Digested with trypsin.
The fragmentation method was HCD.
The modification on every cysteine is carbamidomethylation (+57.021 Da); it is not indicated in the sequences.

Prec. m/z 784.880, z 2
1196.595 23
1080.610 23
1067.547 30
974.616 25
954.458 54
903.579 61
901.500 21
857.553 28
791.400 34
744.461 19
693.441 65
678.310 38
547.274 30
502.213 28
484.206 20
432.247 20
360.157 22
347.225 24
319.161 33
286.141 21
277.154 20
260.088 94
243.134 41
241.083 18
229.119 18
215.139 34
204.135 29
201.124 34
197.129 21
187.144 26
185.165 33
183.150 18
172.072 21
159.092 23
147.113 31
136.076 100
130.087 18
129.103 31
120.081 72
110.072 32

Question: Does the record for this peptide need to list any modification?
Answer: No, none to report.

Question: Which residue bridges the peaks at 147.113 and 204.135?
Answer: The difference is 57.022, which corresponds to glycine (G), residue mass 57.021.

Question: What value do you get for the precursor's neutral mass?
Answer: The m/z less the proton mass (1.00728), all multiplied by 2, is 1567.745 Da.

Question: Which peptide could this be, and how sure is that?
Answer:
  SGDLELYIMDIDGK - near certain

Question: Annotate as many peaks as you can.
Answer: [(129.103, "y1-H2O"), (130.087, "y1-NH3"), (136.076, "imm(Y)"), (147.113, "y1"), (201.124, "int DL-CO"), (204.135, "y2"), (215.139, "int LE-CO"), (229.119, "int DL"), (243.134, "int LE"), (260.088, "b3"), (277.154, "int LY"), (286.141, "int GDL"), (319.161, "y3"), (360.157, "int IMD"), (432.247, "y4"), (484.206, "b5-H2O"), (502.213, "b5"), (547.274, "y5"), (678.310, "y6"), (791.400, "y7"), (954.458, "y8"), (1067.547, "y9"), (1196.595, "y10")]

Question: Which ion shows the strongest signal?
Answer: The signal at m/z 136.076 is annotated imm(Y): the immonium ion of tyrosine.